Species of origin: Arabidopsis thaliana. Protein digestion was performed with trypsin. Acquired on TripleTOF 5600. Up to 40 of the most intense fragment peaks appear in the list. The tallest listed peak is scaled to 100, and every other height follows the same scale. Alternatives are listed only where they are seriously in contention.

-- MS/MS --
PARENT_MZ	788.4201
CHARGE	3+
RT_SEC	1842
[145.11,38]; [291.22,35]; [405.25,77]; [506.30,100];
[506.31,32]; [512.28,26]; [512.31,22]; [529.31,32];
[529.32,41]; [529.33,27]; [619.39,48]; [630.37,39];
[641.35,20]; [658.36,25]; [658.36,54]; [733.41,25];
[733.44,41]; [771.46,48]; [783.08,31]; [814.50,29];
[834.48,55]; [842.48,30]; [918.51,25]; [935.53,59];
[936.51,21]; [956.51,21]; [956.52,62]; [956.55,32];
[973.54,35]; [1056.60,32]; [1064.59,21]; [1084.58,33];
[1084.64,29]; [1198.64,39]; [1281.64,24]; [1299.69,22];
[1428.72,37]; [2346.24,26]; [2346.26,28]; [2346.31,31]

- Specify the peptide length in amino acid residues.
  It has 18 residues.

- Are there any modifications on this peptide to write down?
  Yes, it is modified: an iTRAQ 4-plex tag on the N-terminus and an iTRAQ 4-plex tag on K18.

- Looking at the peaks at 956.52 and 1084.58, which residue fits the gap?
  The two peaks differ by 128.06; this matches glutamine (Q), residue mass 128.06.

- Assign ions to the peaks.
  291.22: y1
405.25: y2
506.30: y3
529.32: b3
619.39: y4
630.37: a4
641.35: b4-NH3
658.36: b4
733.44: y5
771.46: b5
834.48: y6
842.48: b6
918.51: y7-NH3
935.53: y7
956.52: b7
1056.60: a8
1084.58: b8
1198.64: b9
1281.64: b10-H2O
1299.69: b10
1428.72: b11

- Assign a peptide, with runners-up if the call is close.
  (itraq4)-IRDELANQNTETTNLTNK(itraq4), confident, 99%

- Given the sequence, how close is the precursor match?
  Since the calculated m/z is 788.4183, the error works out to +2.2 ppm.

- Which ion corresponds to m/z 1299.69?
  Assignment for m/z 1299.69: b10, i.e. the first 10 residues (IRDELANQNT), charge 1+.